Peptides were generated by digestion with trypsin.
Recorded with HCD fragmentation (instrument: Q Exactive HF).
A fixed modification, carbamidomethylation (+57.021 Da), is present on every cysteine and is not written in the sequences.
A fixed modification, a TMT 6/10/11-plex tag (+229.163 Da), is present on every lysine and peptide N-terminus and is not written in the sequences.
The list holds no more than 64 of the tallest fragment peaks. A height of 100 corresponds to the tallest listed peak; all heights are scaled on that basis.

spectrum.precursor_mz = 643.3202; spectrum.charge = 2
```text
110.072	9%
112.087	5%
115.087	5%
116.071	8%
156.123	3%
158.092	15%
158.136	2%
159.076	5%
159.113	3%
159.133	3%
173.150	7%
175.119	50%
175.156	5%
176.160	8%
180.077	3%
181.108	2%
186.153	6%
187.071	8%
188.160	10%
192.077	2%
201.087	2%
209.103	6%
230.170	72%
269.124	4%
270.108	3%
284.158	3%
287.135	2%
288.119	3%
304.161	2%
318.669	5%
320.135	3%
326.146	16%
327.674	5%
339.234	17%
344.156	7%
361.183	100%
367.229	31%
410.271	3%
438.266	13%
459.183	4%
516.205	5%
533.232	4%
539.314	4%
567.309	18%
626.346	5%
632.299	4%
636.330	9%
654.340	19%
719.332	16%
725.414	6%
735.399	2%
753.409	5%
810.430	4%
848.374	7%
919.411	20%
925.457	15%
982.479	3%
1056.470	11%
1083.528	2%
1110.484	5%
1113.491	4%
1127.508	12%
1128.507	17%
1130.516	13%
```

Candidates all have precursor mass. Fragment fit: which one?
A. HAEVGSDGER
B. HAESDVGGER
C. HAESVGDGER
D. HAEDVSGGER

HAESVGDGER, option C. b and y ions matched in the spectrum: 12 for A, 13 for B, 16 for C and 11 for D.

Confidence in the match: firm, 99%
Labelled peaks:
ion	m/z
imm. H	110.072
imm. R-NH3	112.087
y(1)-NH3	158.092
GE-CO internal	159.076
y(1)	175.119
GE internal	187.071
AE internal	201.087
cleaved tag	230.170
AES-H2O internal	270.108
y(2)-NH3	287.135
AES internal	288.119
y(2)	304.161
a(1)	339.234
y(3)-NH3	344.156
y(3)	361.183
b(1)	367.229
a(2)	410.271
b(2)	438.266
y(4)-NH3	459.183
y(5)-NH3	516.205
y(5)	533.232
a(3)	539.314
b(3)	567.309
a(4)	626.346
y(6)	632.299
b(4)-H2O	636.330
b(4)	654.340
y(7)	719.332
a(5)	725.414
b(5)-H2O	735.399
b(5)	753.409
b(6)	810.430
y(8)	848.374
y(9)	919.411
b(7)	925.457
b(8)	982.479